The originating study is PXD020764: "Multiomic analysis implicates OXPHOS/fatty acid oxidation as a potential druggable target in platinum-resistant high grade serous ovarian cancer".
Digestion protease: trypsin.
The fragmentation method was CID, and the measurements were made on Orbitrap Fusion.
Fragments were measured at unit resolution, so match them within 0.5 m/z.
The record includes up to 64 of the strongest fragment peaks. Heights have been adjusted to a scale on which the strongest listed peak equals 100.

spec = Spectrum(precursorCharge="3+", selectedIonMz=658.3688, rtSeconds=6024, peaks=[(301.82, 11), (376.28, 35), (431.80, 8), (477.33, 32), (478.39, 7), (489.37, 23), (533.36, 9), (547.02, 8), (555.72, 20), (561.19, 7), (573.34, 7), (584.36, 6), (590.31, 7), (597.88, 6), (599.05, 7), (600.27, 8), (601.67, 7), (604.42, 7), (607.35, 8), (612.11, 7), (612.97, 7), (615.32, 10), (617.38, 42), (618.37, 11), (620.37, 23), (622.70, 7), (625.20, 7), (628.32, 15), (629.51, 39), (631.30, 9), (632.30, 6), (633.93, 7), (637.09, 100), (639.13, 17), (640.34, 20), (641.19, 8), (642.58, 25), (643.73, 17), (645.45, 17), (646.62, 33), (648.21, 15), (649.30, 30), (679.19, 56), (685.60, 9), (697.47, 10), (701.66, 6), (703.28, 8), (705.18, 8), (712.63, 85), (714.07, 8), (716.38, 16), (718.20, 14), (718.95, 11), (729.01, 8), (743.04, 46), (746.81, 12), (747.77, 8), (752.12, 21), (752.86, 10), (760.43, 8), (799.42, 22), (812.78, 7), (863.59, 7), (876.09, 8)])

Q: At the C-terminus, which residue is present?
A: Lysine (K).

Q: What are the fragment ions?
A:
ion	m/z
y1	376.28
y2	489.37
y3	617.38
y4	716.38
y5	863.59
b3^2+	301.82
b7^2+	555.72
b8^2+	629.51
b9^2+	679.19
b10^2+	743.04
b11^2+	799.42
b3-H2O	584.36
y3 isotope	618.37

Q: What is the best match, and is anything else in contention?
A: (+229.16)-RTDMEFTFVQLK(+229.16) (prob. 0.99)